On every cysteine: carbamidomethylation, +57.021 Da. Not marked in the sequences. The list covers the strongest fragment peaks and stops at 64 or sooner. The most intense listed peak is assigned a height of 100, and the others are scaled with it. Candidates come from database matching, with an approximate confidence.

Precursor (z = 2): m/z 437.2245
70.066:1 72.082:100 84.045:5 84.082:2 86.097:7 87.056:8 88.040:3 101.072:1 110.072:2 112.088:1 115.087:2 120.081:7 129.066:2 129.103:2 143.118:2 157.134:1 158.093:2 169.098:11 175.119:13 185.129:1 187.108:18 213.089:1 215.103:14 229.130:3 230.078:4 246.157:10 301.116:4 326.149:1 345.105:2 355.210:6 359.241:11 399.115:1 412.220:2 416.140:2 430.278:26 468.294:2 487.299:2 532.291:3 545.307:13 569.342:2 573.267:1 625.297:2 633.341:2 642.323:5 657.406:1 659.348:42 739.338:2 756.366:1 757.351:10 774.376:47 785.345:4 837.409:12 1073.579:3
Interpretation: VDNDAIAR, probability 99%
Share of listed intensity explained: 80%; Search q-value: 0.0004; Protein's organism: Enterobacter cloacae; Precursor neutral mass: 872.434 Da
Annotation: 175.119 y1 | 246.157 y2 | 359.241 y3 | 430.278 y4 | 545.307 y5 | 659.348 y6 | 774.376 y7 | 215.103 b2 | 158.093 y1-NH3 | 229.130 y2-NH3 | 642.323 y6-NH3 | 756.366 y7-H2O | 757.351 y7-NH3 | 187.108 a2 | 157.134 int(AI-CO) | 185.129 int(AI) | 230.078 int(DN) | 301.116 int(NDA) | 345.105 int(DND) | 416.140 int(DNDA) | 72.082 imm(V) | 86.097 imm(L/I) | 87.056 imm(N) | 88.040 imm(D) | 112.088 imm(R-NH3)

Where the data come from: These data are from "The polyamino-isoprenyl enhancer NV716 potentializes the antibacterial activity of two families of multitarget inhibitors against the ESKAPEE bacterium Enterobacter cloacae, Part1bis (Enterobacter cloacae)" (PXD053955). The material is from Enterobacter cloacae. Conditions of this sample: strain: ATCC 23355; material: cell lysate; extract: streptavidin enrichment of click-labelled proteins. Protease for the digest: trypsin. Tandem mass spectra were obtained on Q Exactive Plus. Fragment m/z values are singly charged equivalents where a charge could be assigned, and as recorded otherwise.